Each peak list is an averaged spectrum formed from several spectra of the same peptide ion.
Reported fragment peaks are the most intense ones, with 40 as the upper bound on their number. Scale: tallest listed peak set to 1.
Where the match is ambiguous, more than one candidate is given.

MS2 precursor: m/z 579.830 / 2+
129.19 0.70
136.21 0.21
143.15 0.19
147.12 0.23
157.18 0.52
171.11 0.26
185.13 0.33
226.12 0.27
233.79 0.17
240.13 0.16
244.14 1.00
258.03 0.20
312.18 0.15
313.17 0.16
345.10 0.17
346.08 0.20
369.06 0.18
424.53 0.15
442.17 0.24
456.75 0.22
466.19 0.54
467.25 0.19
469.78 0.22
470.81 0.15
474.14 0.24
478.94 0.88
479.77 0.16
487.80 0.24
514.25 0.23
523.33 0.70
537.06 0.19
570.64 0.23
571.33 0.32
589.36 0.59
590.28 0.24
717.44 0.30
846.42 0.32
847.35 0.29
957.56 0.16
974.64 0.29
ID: LAQEKPFTPK
Confidence in the match: 99%
PTMs: none
Molecular formula: C54H87N13O15
Calculated monoisotopic mass: 1157.6445 Da
Order not shown by the fragments: P6-F7
Peak labels:
* 147.12 = y(1)
* 244.14 = y(2)
* 345.10 = y(3)
* 589.36 = y(5)
* 717.44 = y(6)
* 846.42 = y(7)
* 974.64 = y(8)
* 487.80 = y(8)^2
* 523.33 = y(9)^2
* 185.13 = b(2)
* 313.17 = b(3)
* 442.17 = b(4)
* 129.19 = y(1)-H2O
* 226.12 = y(2)-H2O
* 478.94 = y(8)-H2O^2
* 157.18 = a(2)
* 570.64 = p-H2O^2
* 590.28 = y(5)+i

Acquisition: Origin (species): Zea mays. For these spectra the fragmentation method was HCD. The fragment scans are low resolution (about ±0.5 m/z).